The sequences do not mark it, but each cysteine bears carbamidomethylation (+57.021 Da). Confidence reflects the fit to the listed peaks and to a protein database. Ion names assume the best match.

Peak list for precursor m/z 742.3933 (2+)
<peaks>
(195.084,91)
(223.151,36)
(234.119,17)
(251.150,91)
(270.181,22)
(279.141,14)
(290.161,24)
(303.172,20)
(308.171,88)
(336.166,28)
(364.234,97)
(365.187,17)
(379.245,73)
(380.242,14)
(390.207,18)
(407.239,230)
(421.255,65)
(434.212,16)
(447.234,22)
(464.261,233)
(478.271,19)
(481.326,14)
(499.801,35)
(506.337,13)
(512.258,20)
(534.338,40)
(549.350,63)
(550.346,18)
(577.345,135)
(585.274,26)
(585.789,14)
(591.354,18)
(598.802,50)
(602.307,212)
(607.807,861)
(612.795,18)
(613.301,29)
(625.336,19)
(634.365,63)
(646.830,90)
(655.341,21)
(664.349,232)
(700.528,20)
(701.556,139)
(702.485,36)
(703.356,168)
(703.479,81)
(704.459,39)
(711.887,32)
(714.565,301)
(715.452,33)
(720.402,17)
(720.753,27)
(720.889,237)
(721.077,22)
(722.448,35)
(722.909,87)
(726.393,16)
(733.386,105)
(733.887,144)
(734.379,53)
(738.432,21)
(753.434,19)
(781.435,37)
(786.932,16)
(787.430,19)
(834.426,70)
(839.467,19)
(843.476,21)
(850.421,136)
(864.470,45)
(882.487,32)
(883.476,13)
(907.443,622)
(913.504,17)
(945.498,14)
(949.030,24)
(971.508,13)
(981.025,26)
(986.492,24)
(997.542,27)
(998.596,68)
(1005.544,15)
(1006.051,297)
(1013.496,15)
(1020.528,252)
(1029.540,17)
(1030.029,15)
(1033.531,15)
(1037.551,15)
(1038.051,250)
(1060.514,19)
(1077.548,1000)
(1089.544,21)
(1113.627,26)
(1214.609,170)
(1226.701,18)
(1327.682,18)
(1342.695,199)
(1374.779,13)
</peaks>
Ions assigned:
602.307: y5
703.356: y6
850.421: y7
907.443: y8
1020.528: y9
1077.548: y10
1214.609: y11
607.807: y11++
1327.682: y12
664.349: y12++
270.181: b2
407.239: b3
464.261: b4
577.345: b5
634.365: b6
781.435: b7
882.487: b8
655.341: b12++
585.274: y5-NH3
1060.514: y10-NH3
598.802: y11-H2O++
864.470: b8-H2O
646.830: b12-NH3++
379.245: a3
549.350: a5
753.434: a7
733.386: precursor-H2O++
733.887: precursor-NH3++
251.150: internal-LH
308.171: internal-LHG
421.255: internal-LHGL
Proposed peptides:
  [Carbamyl]-ILHGLGFTPAMQR | confident
PTMs: carbamylation on the N-terminus
Monoisotopic mass: 1482.7766 Da
Error: -3.0 ppm
Matched intensity: 63%
Backbone bonds with an ion: 9 of 12
Protein match: ATP-binding cassette sub-family F member 2 (ABCF2, Q9UG63)
Protein positions: 211-223
Precursor neutral mass: 1482.772 Da

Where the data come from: organism=Homo sapiens. Recorded for this sample: strain: BT-474; material: cultured breast cancer cells; extract: full proteome, hydrophilic strong anion exchange fractionation; fraction: 2. Protein cleavage by trypsin. Tandem mass spectra were obtained by HCD.